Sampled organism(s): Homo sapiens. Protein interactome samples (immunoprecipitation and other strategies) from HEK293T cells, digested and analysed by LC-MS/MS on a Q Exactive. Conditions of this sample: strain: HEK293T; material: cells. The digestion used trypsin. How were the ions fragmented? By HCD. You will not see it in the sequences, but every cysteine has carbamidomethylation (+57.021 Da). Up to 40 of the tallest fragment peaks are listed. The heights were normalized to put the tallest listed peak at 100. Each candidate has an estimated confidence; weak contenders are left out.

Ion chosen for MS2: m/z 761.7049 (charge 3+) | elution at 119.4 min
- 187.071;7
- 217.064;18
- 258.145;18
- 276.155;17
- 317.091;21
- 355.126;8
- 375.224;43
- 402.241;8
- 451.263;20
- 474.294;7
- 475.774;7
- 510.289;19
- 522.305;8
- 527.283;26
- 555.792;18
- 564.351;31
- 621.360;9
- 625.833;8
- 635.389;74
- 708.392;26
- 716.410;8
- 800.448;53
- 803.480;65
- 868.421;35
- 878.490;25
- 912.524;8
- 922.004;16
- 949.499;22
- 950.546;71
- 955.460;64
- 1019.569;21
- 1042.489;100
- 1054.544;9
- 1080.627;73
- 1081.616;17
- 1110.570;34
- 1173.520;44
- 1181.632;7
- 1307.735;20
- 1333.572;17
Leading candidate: ILSHIAPAFCMSSCSFVVEK (high)
Modified residues: only the fixed ones; Elemental formula: C101H159N25O29S3; Taxon: Homo sapiens; Observed mass: 2282.093 Da; Residues the ladder does not order: I1-H4, P7-A8, E19-K20
Labelled peaks:
258.145: y2-H2O
276.155: y2
375.224: y3
402.241: b8 2+
451.263: b4
474.294: y4
475.774: b9 2+
555.792: b10 2+
564.351: b5
621.360: y5
635.389: b6
708.392: y6
803.480: b8
868.421: y7
950.546: b9
955.460: y8
1042.489: y9
1110.570: b10
1173.520: y10
1333.572: y11